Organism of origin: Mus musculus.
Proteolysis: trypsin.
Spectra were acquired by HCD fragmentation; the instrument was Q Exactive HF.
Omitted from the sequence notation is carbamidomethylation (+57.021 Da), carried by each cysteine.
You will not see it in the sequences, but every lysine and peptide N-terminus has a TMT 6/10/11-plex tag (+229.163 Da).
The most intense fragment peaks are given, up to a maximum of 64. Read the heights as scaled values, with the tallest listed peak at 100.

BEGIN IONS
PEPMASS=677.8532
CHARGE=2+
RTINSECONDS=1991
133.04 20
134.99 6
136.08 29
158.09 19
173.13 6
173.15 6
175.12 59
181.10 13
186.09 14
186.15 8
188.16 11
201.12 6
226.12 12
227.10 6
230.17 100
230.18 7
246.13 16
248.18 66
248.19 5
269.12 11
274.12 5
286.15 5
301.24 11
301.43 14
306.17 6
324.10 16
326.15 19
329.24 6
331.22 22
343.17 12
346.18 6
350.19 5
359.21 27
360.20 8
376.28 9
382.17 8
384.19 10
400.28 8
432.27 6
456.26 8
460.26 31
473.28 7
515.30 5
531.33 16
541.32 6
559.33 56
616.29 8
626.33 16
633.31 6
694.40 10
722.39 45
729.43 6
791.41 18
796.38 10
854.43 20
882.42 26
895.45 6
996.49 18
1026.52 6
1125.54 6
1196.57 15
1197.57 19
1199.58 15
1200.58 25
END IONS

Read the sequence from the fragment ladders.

Neutral precursor mass: 1353.692 Da, from m/z 677.8532 at charge 2+.

y-ion ladder, read starting at the C-terminus, from H2O plus a proton (19.018):
y1 175.12: +156.10 = R
y3 360.20: +185.08 = a gap that fits A + N, or G + Q (order open)
y4 473.28: +113.08 = L/I
y5 633.31: +160.03 = C(+57.02)
y6 796.38: +163.07 = Y
y7 895.45: +99.07 = V
y8 996.49: +101.04 = T
From the last y ion to the intact peptide (MH+): 358.21 = E with the terminal +229.16

b ions in order from the N-terminus, measured from a proton (1.007):
b1 359.21: +358.20 = E with the terminal +229.16
b2 460.26: +101.05 = T
b3 559.33: +99.07 = V
b4 722.39: +163.06 = Y
b5 882.42: +160.03 = C(+57.02)

That gives ETVYCL[185.08 Da]R; these steps do not settle the rest. Each L may be isoleucine.

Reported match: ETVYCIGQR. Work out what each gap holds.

185.08 = GQ (calculated 185.080)
Its calculated mass is 1353.691 Da, and the precursor gives 1353.692.

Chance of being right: 99%
Annotated peaks: C(cam) immonium at 133.04; Y immonium at 136.08; y1-NH3 at 158.09; TV-CO internal at 173.13; y1 at 175.12; GQ internal at 186.09; TV internal at 201.12; whole tag at 230.17; CI-CO internal at 246.13; CI internal at 274.12; y2-NH3 at 286.15; YC internal at 324.10; a1 at 331.22; y3-NH3 at 343.17; b1 at 359.21; y3 at 360.20; a2 at 432.27; y4-NH3 at 456.26; b2 at 460.26; y4 at 473.28; a3 at 531.33; b3-H2O at 541.32; b3 at 559.33; y5-NH3 at 616.29; y5 at 633.31; a4 at 694.40; b4 at 722.39; y6 at 796.38; a5 at 854.43; b5 at 882.42; y7 at 895.45; y8 at 996.49